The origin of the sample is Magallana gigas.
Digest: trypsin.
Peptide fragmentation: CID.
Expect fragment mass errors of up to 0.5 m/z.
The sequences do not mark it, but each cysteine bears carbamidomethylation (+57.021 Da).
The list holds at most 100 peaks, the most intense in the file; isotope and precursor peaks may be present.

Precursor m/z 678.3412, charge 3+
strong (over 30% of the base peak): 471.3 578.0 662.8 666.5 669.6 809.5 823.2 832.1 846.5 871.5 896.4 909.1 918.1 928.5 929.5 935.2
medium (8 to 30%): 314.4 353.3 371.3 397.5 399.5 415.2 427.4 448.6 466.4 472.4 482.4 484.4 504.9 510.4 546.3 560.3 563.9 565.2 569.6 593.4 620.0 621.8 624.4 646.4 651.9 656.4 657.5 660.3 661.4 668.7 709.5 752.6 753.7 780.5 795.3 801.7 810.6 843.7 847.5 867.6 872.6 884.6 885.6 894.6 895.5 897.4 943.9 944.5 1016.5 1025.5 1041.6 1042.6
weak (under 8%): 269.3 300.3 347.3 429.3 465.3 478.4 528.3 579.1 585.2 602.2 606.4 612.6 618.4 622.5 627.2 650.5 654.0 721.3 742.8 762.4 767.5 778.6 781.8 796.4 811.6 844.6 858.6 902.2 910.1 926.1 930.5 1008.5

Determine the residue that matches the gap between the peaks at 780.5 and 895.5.
The spacing of 115.0 matches aspartate (D), whose residue mass is 115.0.

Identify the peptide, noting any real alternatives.
VVTAPQIADLETDSDMTVK
ID confidence: 99%

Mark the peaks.
300.3 b(3), 347.3 y(3), 371.3 b(4), 448.6 b(9)²⁺ or y(8)²⁺, 478.4 y(4), 569.6 b(11)²⁺ or y(10)²⁺, 593.4 y(5), 620.0 b(12)²⁺, 627.2 y(11)²⁺, 662.8 y(12)²⁺, 709.5 b(7), 762.4 b(8)-H2O, 780.5 b(8), 795.3 y(7), 796.4 y(7) 13C, 832.1 y(15)²⁺, 867.6 y(16)²⁺, 894.6 b(17)²⁺, 895.5 b(9), 896.4 y(8), 897.4 y(8) 13C, 918.1 y(17)²⁺, 935.2 b(18)-H2O²⁺, 943.9 b(18)²⁺, 1008.5 b(10), 1025.5 y(9)

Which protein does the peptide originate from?
Ig-like domain-containing protein (A0A8W8KSR3), residues 135 to 153; it is shared, with other genes numbering 1.

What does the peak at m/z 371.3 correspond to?
The ion observed at m/z 371.3 is b(4). It represents the first 4 residues (VVTA), charge 1+.

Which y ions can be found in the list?
y3, y4, y5, y7, y8, y9, y11, y12, y15, y16 and y17.

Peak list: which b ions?
b3, b4, b7, b8, b9, b10, b12, b17 and b18.